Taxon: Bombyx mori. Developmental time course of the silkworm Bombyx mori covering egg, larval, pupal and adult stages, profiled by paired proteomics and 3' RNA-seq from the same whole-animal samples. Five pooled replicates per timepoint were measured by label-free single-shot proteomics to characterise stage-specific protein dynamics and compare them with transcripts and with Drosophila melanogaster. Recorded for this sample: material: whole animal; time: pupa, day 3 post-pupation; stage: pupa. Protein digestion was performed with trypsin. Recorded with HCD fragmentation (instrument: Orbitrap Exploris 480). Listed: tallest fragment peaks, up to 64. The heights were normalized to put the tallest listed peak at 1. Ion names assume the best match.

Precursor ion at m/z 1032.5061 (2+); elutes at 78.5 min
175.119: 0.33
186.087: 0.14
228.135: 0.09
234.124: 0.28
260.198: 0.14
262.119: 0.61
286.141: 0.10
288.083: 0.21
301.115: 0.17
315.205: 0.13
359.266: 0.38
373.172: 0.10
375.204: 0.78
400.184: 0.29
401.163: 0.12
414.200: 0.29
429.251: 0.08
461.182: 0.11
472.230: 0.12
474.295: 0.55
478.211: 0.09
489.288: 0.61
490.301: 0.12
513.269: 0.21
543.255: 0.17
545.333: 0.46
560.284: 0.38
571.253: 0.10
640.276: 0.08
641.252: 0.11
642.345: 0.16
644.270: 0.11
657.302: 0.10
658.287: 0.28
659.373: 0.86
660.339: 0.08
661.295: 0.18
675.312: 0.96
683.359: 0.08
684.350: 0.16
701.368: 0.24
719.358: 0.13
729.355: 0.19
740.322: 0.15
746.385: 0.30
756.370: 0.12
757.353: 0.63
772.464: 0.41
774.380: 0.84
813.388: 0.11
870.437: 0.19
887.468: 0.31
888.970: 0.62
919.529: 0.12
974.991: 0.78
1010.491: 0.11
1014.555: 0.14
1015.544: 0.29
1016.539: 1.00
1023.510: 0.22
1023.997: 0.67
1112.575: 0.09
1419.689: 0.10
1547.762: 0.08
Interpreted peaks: 175.119 [y1 +R]; 489.288 [y4 +GTR]; 701.368 [y6 +PD]; 888.970 [y16++]; 974.991 [y18++ +GD]; 288.083 [b3 +N[+0.9840]GD]; 401.163 [b4 +L]; 683.359 [y6-H2O]; 684.350 [y6-NH3]; 813.388 [y7-NH3]; 513.269 [y9-NH3++]; 1112.575 [y10-NH3]; 1419.689 [y13-NH3]; 1547.762 [y14-NH3]; 774.380 [y14-NH3++]; 373.172 [a4]; 1023.510 [p-H2O++]; 1023.997 [p-NH3++]; 286.141 [internal GDL]
Proposed peptides:
#1 N[+0.9840]GDLVQGSYSLVEPDGTRR [90%]
Modifications: deamidation on N1 | Monoisotopic mass: 2062.9920 Da | Intensity explained: 31% | Backbone bonds with an ion: 6 of 18 | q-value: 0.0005 | Neutral mass: 2062.998 Da | Order not fixed by the main ion series: G2-D3, V5-E13, P14-D15, G16-R18